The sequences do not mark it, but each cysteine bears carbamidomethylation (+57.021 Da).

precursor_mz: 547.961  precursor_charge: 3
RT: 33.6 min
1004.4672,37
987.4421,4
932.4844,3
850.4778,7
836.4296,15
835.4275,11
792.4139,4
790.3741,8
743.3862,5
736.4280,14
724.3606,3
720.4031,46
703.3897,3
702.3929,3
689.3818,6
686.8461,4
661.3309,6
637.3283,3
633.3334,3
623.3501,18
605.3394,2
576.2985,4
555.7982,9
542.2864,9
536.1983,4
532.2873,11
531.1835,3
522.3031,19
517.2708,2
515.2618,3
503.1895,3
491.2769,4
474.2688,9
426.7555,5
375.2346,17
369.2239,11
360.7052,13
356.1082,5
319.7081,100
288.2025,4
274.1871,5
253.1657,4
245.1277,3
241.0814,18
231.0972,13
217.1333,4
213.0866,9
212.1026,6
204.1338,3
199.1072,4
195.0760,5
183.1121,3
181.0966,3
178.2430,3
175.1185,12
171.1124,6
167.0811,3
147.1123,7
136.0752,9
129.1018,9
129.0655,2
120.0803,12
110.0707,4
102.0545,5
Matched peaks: y1 +R (175.1185), y3 +PP (369.2239), y5^2 +LR (319.7081), y7^2 +VD (426.7555), y8^2 +E (491.2769), y9^2 +E (555.7982), y11^2 +FD (686.8461), y12^2 +I (743.3862), b4 (532.2873), b5 +E (661.3309), b6 +E (790.3741), b8 +VD (1004.4672), b10^2 +LR (637.3283), b2-NH3 (253.1657), b4-NH3 (515.2618), b8-NH3 (987.4421), a5 (633.3334), precursor-NH3^3 (542.2864), imm(E) (102.0545), imm(F) (120.0803)
Matches:
- RIFDEEVDLRPPR | 99%
Modifications: none; Calculated monoisotopic mass: 1640.8635 Da; Matched intensity: 43%; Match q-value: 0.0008; Precursor neutral mass: 1640.861 Da

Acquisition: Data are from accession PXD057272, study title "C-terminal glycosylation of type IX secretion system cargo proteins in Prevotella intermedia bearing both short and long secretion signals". The sample originates from Prevotella intermedia ATCC 25611 = DSM 20706. Protease: trypsin. Data were collected on Orbitrap Fusion Lumos.